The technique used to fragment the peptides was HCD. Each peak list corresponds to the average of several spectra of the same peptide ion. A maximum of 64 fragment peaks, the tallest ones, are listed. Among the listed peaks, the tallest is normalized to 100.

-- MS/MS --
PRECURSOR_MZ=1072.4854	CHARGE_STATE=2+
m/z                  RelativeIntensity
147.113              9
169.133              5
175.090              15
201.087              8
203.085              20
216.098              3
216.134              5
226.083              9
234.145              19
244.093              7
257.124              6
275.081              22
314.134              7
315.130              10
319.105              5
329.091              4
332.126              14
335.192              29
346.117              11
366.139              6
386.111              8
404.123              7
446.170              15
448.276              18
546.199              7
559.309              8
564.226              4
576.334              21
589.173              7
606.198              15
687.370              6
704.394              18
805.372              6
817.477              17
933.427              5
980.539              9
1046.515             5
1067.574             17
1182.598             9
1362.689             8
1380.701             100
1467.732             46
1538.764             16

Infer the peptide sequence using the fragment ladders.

Precursor neutral mass is 2142.956 Da (m/z 1072.4854, charge state 2+).

y-ion series, C-terminus onward, starting at 19.018 (water plus a proton):
y1 147.113: +128.095 = K
y2 234.145: +87.032 = S
y3 335.192: +101.047 = T
y4 448.276: +113.084 = L/I
y5 576.334: +128.058 = Q
y6 704.394: +128.060 = Q
y7 817.477: +113.083 = L/I
y8 980.539: +163.062 = Y
y9 1067.574: +87.035 = S
y10 1182.598: +115.024 = D
y12 1380.701: +198.103 = a gap consistent with P + T
y13 1467.732: +87.031 = S
y14 1538.764: +71.032 = A
Delta mass, final y ion to intact peptide (MH+): 605.20 = a gap, not read here

b series, read from the N-terminus, beginning at a proton (1.007):
b2 203.085: +202.078 = a gap consistent with A + M, or C + V, or D + S, or T + T
b3 332.126: +129.041 = E
b4 446.170: +114.044 = N
b? 606.198: +160.028 = a gap consistent with C + G

From these steps alone: <gap 202.078>EN<gap 160.028>AS<gap 198.103>DSYLQQLTSK. L = Leu or Ile.

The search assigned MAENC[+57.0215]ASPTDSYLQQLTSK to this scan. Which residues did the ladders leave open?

- MA: calculated 202.078, observed 202.078
- C[+57.0215]: calculated 160.031, observed 160.028
- PT: calculated 198.100, observed 198.103
Total: 2142.956 Da calculated, 2142.956 Da from the precursor.

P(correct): 0.99
Ion assignments: 147.113 -> y1, 175.090 -> a2, 201.087 -> int(AE), 203.085 -> b2, 216.098 -> int(EN-CO), 216.134 -> y2-H2O, 226.083 -> int(EN-H2O), 234.145 -> y2, 244.093 -> int(EN), 257.124 -> int(QQ), 275.081 -> int(NC[+57.0215]), 314.134 -> int(PTD), 315.130 -> int(AEN), 319.105 -> int(C[+57.0215]AS), 332.126 -> b3, 335.192 -> y3, 346.117 -> int(NC[+57.0215]A), 386.111 -> int(ENC[+57.0215]-H2O), 404.123 -> int(ENC[+57.0215]), 446.170 -> b4, 448.276 -> y4, 559.309 -> y5-NH3, 564.226 -> int(PTDSY), 576.334 -> y5, 589.173 -> b5-NH3, 606.198 -> b5, 687.370 -> y6-NH3, 704.394 -> y6, 817.477 -> y7, 980.539 -> y8, 1067.574 -> y9, 1182.598 -> y10, 1362.689 -> y12-H2O, 1380.701 -> y12, 1467.732 -> y13, 1538.764 -> y14